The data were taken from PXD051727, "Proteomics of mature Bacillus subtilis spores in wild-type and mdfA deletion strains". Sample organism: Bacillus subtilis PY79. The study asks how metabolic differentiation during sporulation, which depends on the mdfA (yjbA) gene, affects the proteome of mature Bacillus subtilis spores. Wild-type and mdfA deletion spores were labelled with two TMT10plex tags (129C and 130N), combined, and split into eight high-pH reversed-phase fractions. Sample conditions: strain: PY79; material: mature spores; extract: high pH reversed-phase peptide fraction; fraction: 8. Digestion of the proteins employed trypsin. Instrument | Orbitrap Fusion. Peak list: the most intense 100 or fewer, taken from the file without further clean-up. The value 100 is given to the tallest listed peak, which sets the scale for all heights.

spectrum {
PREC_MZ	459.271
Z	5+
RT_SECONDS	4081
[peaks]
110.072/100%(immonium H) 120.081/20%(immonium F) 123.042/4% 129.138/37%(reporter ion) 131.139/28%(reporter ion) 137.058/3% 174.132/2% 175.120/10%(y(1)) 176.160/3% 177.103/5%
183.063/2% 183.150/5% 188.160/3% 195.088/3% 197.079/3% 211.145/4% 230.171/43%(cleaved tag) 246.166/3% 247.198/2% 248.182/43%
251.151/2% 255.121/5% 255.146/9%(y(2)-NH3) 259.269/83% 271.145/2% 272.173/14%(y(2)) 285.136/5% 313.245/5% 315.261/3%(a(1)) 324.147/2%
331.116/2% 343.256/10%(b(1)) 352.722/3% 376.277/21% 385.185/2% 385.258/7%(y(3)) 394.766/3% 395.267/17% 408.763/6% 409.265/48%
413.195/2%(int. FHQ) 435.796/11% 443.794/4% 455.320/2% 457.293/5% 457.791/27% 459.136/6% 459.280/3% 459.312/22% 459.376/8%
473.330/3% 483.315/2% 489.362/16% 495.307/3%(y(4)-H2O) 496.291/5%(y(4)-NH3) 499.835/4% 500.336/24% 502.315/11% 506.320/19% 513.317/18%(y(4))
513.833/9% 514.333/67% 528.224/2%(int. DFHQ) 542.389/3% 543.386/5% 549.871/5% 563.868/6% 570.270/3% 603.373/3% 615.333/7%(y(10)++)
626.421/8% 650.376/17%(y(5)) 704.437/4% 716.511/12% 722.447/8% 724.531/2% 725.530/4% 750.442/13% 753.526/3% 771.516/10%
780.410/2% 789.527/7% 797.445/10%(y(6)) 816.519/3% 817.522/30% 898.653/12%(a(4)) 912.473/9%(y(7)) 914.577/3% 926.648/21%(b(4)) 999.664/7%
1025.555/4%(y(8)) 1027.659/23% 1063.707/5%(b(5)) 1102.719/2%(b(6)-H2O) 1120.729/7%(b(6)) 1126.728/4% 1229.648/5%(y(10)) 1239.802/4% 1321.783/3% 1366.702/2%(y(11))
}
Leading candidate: [TMT6plex]-IK[TMT6plex]P[Oxidation]IHGFIDFHQIPR (likely, 70%)
Measured neutral mass: 2291.319 Da